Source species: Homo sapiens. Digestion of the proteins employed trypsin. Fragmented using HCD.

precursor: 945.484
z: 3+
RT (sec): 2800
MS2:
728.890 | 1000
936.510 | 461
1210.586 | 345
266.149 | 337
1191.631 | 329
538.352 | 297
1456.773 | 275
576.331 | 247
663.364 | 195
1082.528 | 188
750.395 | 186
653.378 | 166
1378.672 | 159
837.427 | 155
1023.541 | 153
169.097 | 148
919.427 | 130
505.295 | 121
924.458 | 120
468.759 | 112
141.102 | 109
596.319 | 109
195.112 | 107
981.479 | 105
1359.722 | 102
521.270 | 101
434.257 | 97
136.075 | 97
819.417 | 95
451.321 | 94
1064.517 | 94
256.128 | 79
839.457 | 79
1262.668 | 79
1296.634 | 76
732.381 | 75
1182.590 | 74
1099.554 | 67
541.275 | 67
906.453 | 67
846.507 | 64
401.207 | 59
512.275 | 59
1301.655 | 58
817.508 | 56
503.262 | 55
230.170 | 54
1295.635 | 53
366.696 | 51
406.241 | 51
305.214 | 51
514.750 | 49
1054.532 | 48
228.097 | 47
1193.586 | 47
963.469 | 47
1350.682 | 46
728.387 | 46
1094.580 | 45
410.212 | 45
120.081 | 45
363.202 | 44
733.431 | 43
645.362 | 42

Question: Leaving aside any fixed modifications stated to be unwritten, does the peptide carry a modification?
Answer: Yes, the following: a TMTpro tag on the N-terminus and a TMTpro tag on K23.

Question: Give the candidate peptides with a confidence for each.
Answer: (tmtpro)-EAASSSSGTQPAPPAPASPWDSK(tmtpro) - very strong

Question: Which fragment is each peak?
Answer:
451.32 y1
538.35 y2
653.38 y3
839.46 y4
936.51 y5
468.76 y5++
1023.54 y6
512.28 y6++
1094.58 y7
1191.63 y8
596.32 y8++
1262.67 y9
1359.72 y10
1456.77 y11
728.89 y11++
434.26 b1
505.30 b2
576.33 b3
663.36 b4
750.40 b5
837.43 b6
924.46 b7
981.48 b8
1082.53 b9
1210.59 b10
1378.67 b12
732.38 b5-H2O
819.42 b6-H2O
906.45 b7-H2O
963.47 b8-H2O
1064.52 b9-H2O
1054.53 a9
1182.59 a10
1350.68 a12
141.10 int. PA-CO
169.10 int. PA
195.11 int. PP
256.13 int. PAS
266.15 int. PAP
363.20 int. PAPP
521.27 int. PPAPAS
305.21 tag ion

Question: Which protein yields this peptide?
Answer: Splicing factor, arginine/serine-rich 19 (SCAF1, Q9H7N4), residues 531 to 553.

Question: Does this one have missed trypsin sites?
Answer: No missed sites.